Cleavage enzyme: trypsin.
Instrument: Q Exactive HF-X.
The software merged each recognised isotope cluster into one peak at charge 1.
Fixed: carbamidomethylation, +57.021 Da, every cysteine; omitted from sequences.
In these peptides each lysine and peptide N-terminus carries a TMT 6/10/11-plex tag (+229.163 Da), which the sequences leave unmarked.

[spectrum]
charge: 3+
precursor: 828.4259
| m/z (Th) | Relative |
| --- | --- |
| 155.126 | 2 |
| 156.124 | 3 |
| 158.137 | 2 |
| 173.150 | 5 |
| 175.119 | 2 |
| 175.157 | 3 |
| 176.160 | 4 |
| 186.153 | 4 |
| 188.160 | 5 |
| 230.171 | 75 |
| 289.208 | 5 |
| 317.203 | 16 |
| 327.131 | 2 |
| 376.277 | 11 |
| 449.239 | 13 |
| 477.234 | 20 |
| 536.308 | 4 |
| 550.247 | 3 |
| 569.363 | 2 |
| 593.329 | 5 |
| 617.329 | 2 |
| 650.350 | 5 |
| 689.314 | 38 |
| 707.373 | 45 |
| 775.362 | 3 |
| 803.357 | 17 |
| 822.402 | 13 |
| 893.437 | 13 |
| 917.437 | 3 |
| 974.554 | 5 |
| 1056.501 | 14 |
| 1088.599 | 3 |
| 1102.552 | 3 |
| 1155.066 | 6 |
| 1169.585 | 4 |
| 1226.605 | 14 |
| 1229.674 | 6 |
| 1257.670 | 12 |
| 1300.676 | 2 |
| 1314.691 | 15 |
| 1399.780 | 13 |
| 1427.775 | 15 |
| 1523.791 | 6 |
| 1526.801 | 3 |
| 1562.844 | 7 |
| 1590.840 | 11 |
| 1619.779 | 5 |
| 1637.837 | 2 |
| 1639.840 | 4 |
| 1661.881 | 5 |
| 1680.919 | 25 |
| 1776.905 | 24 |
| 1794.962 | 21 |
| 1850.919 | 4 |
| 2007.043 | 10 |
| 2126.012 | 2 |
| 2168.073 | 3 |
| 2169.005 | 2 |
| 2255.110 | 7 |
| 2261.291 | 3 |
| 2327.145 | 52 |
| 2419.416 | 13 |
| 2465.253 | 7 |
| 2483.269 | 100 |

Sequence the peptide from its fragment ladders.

The precursor ion (m/z 828.4259, charge 3+) has a neutral mass of 2482.256 Da.

For the y series, read from the C-terminus and start from water plus a proton (19.018):
y1 376.277: +357.259 = K(+229.16)
y2 536.308: +160.031 = C(+57.02)
y3 593.329: +57.021 = G
y4 650.350: +57.021 = G
y5 707.373: +57.023 = G
y6 822.402: +115.029 = D
y7 893.437: +71.035 = A
y8 1056.501: +163.064 = Y
y9 1169.585: +113.084 = L/I
y10 1226.605: +57.020 = G
y12 1680.919: +454.314 = possibly K(+229.16) + P (order not shown)
y13 1794.962: +114.043 = N
y15 2007.043: +212.081 = possibly D + P (order not shown)
Interval from the last y ion to the full peptide (MH+): 476.22 = possibly C(+57.02) + S, after taking off the terminal +229.16 (order not shown)

b series, N-terminal residue first, counted from a proton (1.007):
b1 317.203: +316.196 = S with the terminal +229.16
b2 477.234: +160.031 = C(+57.02)
b4 689.314: +212.080 = possibly D + P (order not shown)
b5 803.357: +114.043 = N
b7 1257.670: +454.313 = possibly K(+229.16) + P (order not shown)
b8 1314.691: +57.021 = G
b9 1427.775: +113.084 = L/I
b10 1590.840: +163.065 = Y
b11 1661.881: +71.041 = A
b12 1776.905: +115.024 = D

Together the steps give SC(212.080 Da)N(454.313 Da)GLYADGGGCK, with each open stretch written as its mass. Any L could be I.

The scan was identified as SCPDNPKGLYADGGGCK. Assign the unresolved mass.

PD accounts for the 212.080 gap (calc. 212.080).
PK(tmt) accounts for the 454.313 gap (calc. 454.311).
Calculated mass 2482.255 Da; observed 2482.256 Da.

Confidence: 0.99
Fragment annotation: 230.171 tag ion; 289.208 a1; 317.203 b1; 327.131 internal-PDN; 376.277 y1; 449.239 a2; 477.234 b2; 536.308 y2; 569.363 internal-NPK; 593.329 y3; 650.350 y4; 689.314 b4; 707.373 y5; 775.362 a5; 803.357 b5; 822.402 y6; 893.437 y7; 1056.501 y8; 1169.585 y9; 1226.605 y10; 1229.674 a7; 1257.670 b7; 1314.691 b8; 1399.780 a9; 1427.775 b9; 1562.844 a10; 1590.840 b10; 1661.881 b11; 1680.919 y12; 1776.905 b12; 1794.962 y13; 2007.043 y15; 2483.269 precursor